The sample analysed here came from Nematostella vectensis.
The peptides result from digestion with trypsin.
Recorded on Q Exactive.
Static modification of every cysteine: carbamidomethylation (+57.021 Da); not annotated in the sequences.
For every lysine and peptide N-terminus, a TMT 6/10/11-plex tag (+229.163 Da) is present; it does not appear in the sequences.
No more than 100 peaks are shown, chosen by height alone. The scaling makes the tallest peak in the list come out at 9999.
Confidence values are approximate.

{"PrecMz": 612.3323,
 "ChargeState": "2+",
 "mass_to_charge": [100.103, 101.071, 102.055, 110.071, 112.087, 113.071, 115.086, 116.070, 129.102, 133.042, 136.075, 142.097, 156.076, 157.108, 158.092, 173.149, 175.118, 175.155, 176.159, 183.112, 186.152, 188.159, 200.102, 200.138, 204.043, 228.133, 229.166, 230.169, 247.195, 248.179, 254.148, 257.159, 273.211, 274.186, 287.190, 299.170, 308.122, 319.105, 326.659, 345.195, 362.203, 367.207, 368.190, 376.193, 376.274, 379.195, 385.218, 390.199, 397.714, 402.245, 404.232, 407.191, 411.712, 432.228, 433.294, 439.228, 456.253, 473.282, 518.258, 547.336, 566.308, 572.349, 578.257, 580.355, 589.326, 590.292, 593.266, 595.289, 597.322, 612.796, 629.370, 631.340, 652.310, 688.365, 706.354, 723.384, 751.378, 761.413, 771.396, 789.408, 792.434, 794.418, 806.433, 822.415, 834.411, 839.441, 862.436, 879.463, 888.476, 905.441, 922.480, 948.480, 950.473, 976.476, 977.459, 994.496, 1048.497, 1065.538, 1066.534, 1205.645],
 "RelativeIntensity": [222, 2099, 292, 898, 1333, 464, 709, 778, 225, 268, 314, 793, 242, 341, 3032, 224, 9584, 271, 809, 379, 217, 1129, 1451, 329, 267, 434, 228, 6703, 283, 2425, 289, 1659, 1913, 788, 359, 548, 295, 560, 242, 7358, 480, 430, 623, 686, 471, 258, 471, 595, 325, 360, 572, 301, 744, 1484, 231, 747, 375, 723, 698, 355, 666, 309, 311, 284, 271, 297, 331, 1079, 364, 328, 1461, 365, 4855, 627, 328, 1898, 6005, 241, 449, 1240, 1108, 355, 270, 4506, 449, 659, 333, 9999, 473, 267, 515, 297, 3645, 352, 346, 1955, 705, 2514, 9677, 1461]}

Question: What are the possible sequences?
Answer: DSYGVAQVR (prob. 0.99)

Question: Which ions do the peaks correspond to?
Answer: 175.118 y1, 274.186 y2, 402.245 y3, 473.282 y4, 572.349 y5, 629.370 y6, 792.434 y7, 879.463 y8, 345.195 b1, 432.228 b2, 595.289 b3, 652.310 b4, 751.378 b5, 822.415 b6, 950.473 b7, 157.108 y1-H2O, 158.092 y1-NH3, 257.159 y2-NH3, 385.218 y3-NH3, 456.253 y4-NH3, 862.436 y8-NH3, 404.232 a2, 723.384 a5, 794.418 a6, 922.480 a7, 200.102 internal-AQ, 200.138 internal-QV-CO, 228.133 internal-QV, 299.170 internal-VAQ, 308.122 internal-SYG, 407.191 internal-SYGV, 101.071 immonium Q, 112.087 immonium R-NH3, 136.075 immonium Y, 230.169 tag ion

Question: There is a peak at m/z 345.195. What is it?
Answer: m/z 345.195 corresponds to b1, i.e. the first residue (D), charge 1+.